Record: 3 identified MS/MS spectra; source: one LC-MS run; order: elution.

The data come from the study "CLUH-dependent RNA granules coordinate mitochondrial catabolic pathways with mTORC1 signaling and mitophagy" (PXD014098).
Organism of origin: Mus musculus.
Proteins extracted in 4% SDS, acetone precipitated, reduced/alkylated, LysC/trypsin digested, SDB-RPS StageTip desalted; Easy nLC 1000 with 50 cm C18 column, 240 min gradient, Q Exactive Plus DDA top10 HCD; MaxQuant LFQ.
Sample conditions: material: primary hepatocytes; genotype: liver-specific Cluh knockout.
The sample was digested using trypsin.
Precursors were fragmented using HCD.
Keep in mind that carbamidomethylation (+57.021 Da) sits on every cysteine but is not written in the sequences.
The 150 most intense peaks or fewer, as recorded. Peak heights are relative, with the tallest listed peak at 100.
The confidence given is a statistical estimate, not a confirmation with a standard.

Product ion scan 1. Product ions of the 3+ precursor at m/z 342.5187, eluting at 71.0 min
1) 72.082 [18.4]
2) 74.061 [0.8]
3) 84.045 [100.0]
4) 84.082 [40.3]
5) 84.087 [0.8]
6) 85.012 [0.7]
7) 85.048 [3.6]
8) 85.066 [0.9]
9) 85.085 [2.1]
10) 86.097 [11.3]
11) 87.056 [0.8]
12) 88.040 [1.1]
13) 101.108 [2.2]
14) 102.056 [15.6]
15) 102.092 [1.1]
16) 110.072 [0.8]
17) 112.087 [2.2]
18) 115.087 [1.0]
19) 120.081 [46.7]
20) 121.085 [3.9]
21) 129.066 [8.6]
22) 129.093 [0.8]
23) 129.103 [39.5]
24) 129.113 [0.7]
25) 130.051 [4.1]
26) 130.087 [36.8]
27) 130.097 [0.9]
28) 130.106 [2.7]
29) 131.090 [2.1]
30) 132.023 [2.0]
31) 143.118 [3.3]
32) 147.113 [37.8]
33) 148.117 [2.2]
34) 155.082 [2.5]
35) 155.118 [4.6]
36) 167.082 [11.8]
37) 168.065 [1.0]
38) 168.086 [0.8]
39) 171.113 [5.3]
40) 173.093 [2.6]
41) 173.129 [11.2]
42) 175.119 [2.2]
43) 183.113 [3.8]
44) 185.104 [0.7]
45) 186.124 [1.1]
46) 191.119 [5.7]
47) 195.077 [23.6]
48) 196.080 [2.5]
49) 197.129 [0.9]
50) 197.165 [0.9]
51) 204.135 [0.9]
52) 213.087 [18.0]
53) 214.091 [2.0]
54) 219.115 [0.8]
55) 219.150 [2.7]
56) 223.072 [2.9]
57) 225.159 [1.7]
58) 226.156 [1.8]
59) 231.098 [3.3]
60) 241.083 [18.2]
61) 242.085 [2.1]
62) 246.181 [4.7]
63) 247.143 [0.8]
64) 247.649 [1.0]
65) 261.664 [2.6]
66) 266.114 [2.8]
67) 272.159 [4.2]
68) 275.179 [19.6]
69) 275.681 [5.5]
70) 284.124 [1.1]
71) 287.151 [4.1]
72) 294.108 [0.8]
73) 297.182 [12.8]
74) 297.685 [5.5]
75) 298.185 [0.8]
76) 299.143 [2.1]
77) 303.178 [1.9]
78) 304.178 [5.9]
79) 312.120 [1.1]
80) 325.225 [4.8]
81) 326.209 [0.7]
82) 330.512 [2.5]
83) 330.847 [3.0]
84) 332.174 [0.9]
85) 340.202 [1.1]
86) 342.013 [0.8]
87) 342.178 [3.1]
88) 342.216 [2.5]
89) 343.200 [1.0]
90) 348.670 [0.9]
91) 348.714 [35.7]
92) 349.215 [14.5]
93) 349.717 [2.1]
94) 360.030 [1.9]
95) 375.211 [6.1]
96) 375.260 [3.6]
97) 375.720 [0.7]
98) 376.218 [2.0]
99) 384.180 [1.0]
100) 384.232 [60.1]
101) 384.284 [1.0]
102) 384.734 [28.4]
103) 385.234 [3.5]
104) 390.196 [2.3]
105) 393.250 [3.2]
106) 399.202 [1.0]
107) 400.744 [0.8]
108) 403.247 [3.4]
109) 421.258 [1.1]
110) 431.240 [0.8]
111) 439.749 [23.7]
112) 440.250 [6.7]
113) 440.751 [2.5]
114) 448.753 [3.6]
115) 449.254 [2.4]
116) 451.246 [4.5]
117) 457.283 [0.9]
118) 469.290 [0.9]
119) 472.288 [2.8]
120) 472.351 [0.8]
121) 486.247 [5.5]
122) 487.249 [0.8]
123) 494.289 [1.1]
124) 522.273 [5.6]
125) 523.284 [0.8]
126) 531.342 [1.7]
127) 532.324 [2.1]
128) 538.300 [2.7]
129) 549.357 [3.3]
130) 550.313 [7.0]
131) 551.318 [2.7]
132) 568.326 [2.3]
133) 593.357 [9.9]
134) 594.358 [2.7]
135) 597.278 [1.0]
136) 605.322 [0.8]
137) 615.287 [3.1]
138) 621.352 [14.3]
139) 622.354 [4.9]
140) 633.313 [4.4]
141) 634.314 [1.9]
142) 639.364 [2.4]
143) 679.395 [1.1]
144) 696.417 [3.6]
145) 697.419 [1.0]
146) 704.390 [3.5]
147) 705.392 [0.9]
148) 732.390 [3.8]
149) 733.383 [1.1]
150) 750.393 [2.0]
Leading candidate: EEAFRFVK (prob. 99%)
Protein: Oxygen-dependent coproporphyrinogen-III oxidase, mitochondrial (Cpox, P36552)
Residues: 337-344
Peak identities:
immonium E-H2O	84.045
y6^2	384.232
immonium F	120.081
immonium K-NH3	84.082
y1-H2O	129.103
y1	147.113
y1-NH3	130.087
y5^2	348.714
y6^2 iso1	384.734
y7-H2O^2	439.749
y4^2	275.179
immonium V	72.082
b2-H2O	241.083
a1	102.056
y5^2 iso1	349.215
internal FRFV	550.313
y7-H2O^2 iso1	440.250
internal FR	304.178
internal AF-CO	191.119
y4^2 iso1	275.681
y2	246.181
internal FRF	451.246
immonium F iso1	121.085
y7^2	448.753
y5	696.417
y6^2 iso2	385.234
internal RFV	403.247
a2	231.098
y4	549.357
y3	393.250
b5-H2O	615.287
internal FRFV iso1	551.318
internal FV-CO	219.150
y7-H2O^2 iso2	440.751
y7^2 iso1	449.254
immonium K	101.108
y1 iso1	148.117
immonium R-NH3	112.087
y1-NH3 iso1	131.090
y5^2 iso2	349.717
y4-NH3	532.324
b2-H2O iso1	242.085
y4-H2O	531.342
y5-NH3^2	340.202
y5-NH3	679.395
b3-H2O	312.120
y5 iso1	697.419
y3^2	197.129
y1^2	74.061
internal AF	219.115
internal FV	247.143
immonium R	129.113
y6-NH3^2	375.720

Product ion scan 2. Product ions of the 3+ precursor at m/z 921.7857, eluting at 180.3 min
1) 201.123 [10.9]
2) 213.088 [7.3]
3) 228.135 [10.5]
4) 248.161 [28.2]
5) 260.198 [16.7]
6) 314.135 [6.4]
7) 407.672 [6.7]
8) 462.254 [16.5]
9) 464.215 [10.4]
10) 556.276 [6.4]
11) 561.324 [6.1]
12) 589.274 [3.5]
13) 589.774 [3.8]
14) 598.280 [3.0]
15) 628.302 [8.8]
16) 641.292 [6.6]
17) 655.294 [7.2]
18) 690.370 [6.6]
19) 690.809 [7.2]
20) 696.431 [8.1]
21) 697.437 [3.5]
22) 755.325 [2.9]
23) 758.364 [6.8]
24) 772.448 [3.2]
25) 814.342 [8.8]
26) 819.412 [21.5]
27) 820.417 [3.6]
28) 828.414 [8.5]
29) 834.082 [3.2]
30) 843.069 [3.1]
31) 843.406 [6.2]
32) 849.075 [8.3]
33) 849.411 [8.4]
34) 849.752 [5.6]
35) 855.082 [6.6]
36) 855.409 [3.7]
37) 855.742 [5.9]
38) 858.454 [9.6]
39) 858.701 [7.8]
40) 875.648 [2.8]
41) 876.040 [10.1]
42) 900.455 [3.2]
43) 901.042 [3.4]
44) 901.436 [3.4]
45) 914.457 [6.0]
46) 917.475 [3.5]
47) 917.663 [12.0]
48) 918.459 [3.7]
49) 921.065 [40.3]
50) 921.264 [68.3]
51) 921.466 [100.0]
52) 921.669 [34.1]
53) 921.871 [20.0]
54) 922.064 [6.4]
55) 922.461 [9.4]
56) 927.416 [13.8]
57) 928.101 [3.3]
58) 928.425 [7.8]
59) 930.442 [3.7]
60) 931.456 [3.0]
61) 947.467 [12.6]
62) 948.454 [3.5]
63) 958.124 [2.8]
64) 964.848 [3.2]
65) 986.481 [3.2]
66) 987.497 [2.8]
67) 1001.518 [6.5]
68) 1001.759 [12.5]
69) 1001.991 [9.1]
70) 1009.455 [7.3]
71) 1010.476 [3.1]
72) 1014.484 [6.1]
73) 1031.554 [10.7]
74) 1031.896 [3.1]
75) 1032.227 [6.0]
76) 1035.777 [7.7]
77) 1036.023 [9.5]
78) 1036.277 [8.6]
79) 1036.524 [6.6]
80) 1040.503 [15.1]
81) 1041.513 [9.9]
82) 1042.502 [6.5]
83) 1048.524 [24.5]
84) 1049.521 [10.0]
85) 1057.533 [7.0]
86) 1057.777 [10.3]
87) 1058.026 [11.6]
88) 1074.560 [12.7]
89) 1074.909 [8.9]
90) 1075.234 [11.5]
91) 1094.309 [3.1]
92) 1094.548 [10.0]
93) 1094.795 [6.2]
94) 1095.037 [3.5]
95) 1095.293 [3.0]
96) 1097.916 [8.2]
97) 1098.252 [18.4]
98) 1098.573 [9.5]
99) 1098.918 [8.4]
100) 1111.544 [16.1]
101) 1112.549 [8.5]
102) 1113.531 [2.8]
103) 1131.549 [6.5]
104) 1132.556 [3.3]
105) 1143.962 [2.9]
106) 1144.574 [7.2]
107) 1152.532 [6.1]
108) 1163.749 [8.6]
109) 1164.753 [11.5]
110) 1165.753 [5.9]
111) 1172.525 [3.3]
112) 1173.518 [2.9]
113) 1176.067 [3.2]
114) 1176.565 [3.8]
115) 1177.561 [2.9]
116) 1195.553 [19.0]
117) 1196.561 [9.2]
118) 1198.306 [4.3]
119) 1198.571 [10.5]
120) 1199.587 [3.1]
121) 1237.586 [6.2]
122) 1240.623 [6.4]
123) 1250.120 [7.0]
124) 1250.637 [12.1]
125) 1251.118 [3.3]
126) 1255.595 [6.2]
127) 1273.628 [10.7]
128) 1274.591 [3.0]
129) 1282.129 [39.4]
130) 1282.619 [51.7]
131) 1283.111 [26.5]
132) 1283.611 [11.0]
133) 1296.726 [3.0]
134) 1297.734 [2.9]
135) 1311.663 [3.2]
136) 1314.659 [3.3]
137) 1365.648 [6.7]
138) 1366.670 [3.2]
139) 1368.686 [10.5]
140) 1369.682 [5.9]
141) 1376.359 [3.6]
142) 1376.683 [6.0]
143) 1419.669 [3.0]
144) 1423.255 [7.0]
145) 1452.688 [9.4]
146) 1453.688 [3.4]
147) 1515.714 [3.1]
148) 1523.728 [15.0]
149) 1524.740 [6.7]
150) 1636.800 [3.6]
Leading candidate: SIPDTYAEHLIASGLM(ox)TQEEVSDIK (prob. 99%)
Protein: 2-oxoadipate dehydrogenase complex component E1 (Dhtkd1, A2ATU0)
Residues: 458-482
Peak identities:
y23^2 iso1	1282.619
y23^2	1282.129
y23^2 iso2	1283.111
y9	1048.524
y7	819.412
y10	1195.553
y2	260.198
y4	462.254
y14	1523.728
y8	947.467
y23^2 iso3	1283.611
b2	201.123
y9 iso1	1049.521
y13	1452.688
y10 iso1	1196.561
y23-CH4SO^2	1250.120
y12	1365.648
y14 iso1	1524.740
y6	690.370
y23^3	855.082
y10-CH4SO	1131.549
b11	1240.623
internal PDT	314.135
y5	561.324
y10-NH3^2	589.774
y21^2 iso1	1176.565
y8-NH3	930.442
y15	1636.800
y7 iso1	820.417
y10-H2O^2	589.274
y13 iso1	1453.688
y10-CH4SO iso1	1132.556
b12	1311.663
p-CH4SO^3	900.455
y21^2	1176.067
y10^2	598.280

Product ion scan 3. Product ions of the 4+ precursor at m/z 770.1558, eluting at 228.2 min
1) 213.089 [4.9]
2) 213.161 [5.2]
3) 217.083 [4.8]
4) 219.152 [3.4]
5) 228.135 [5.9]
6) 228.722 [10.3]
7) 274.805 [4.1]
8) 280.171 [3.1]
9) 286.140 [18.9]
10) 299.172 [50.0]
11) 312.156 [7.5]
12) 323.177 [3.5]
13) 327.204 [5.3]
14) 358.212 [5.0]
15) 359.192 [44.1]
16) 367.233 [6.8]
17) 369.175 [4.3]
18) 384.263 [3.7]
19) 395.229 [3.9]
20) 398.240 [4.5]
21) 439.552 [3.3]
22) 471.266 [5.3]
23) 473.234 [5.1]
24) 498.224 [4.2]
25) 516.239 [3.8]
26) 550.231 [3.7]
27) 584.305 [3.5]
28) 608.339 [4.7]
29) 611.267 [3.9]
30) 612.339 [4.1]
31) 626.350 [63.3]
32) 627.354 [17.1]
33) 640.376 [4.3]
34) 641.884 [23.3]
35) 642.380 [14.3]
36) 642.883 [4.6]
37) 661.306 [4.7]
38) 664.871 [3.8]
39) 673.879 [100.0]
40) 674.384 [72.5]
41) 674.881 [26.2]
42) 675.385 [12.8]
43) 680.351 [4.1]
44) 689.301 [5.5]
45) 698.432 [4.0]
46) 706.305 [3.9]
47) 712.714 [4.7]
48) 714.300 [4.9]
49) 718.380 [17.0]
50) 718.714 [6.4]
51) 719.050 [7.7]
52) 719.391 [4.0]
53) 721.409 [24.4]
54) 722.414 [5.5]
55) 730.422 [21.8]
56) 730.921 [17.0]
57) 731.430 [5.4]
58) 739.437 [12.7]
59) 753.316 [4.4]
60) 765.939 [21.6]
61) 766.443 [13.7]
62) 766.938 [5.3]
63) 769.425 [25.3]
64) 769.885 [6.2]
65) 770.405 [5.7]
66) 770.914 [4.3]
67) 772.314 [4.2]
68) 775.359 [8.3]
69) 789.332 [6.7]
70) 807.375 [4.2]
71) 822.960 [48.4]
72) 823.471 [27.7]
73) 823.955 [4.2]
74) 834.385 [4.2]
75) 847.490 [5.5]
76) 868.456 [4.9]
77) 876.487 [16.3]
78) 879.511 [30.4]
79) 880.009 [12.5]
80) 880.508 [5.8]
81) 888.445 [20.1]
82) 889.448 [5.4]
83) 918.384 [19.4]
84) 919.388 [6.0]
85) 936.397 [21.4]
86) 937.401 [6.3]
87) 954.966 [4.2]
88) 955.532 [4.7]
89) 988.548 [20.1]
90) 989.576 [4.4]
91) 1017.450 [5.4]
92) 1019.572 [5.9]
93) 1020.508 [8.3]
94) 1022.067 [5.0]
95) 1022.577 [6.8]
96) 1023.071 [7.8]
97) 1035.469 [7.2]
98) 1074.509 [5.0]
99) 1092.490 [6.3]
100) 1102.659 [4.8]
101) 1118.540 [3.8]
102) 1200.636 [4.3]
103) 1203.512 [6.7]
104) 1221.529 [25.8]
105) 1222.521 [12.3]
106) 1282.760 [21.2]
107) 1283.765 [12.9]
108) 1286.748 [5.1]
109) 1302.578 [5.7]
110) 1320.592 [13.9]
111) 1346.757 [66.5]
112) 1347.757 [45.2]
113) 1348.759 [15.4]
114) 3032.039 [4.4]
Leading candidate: ESLGEDTGFVGEVLNAIPM(ox)LLHIPGLPDK (prob. 99%)
Protein: Cytochrome P450 2D26 (Cyp2d26, Q8CIM7)
Residues: 214-242
Peak identities:
y12^2	673.879
y12^2 iso1	674.384
y12	1346.757
y6	626.350
internal LNA	299.172
y15^2	822.960
y12 iso1	1347.757
y3	359.192
y16^2	879.511
y12^2 iso2	674.881
b12	1221.529
y13-H2O^2	721.409
y12-CH4SO^2	641.884
y13^2	730.422
y14^2	765.939
b9	936.397
y12-CH4SO	1282.760
b9-H2O	918.384
internal VGE	286.140
y6 iso1	627.354
y13^2 iso1	730.921
y8	876.487
y12 iso2	1348.759
y12-CH4SO^2 iso1	642.380
b13	1320.592
y14^2 iso1	766.443
y12-CH4SO iso1	1283.765
y12^2 iso3	675.385
y7	739.437
y16^2 iso1	880.009
y19^2 iso2	1023.071
b3-H2O	312.156
b10	1035.469
y19^2 iso1	1022.577
b8	789.332
b12-H2O	1203.512
b9 iso1	937.401
b11	1092.490
b9-H2O iso1	919.388
internal LN	228.135
y16^2 iso2	880.508
b13-H2O	1302.578
b10-H2O	1017.450
internal IPM(ox)L	471.266
internal VLN	327.204
y14^2 iso2	766.938
internal VL	213.161
y19^2	1022.067
b7-H2O	714.300
internal PD	213.089
y10	1102.659
b2	217.083
y6-H2O	608.339
y12-CH4SO^2 iso2	642.883
internal VLNA	398.240
y9	989.576
b4-H2O	369.175
b5-H2O	498.224
b5	516.239
y12-H2O^2	664.871